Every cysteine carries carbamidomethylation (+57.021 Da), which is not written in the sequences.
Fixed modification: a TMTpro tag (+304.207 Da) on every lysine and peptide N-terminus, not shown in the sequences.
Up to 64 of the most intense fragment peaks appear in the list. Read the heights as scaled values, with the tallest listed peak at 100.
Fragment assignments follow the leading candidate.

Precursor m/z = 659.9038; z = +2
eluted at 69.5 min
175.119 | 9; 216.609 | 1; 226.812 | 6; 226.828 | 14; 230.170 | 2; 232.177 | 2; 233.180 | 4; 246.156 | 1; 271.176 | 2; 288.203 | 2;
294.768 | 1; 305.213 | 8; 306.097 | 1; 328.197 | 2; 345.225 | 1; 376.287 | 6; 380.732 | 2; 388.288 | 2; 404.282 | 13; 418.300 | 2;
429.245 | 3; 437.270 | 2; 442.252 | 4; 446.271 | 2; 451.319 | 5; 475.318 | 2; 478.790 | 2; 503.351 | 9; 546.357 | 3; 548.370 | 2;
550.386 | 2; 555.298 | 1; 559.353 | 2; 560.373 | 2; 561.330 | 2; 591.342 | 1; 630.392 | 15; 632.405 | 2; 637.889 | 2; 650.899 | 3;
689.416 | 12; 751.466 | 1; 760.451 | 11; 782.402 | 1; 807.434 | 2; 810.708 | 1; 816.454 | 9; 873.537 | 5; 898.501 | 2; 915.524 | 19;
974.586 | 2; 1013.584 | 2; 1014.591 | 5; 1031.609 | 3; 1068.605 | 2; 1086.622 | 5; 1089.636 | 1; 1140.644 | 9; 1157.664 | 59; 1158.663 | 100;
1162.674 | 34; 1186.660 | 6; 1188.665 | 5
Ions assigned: y1 +R (175.119); y2 +L (288.203); y3 +G (345.225); y4 +T (446.271); y5 +L (559.353); y6 +A (630.392); y8 +GE (816.454); y9 +V (915.524); b1 +V (404.282); b2 +V (503.351); b3 +G (560.373); b4 +E (689.416); b5 +A (760.451); b6 +L (873.537); b7 +T (974.586); b8 +G (1031.609); y2-NH3 (271.176); y3-NH3 (328.197); y4-NH3 (429.245); y9-NH3 (898.501); a1 (376.287); p-H2O++ (650.899); whole tag (305.213)
Possible identities:
* VVGEALTGLR (0.99)
Mods: only the fixed ones | Error: -0.8 ppm | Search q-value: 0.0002 | Residues the ladder does not order: none

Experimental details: For digestion, trypsin was used. Recorded on Orbitrap Fusion Lumos.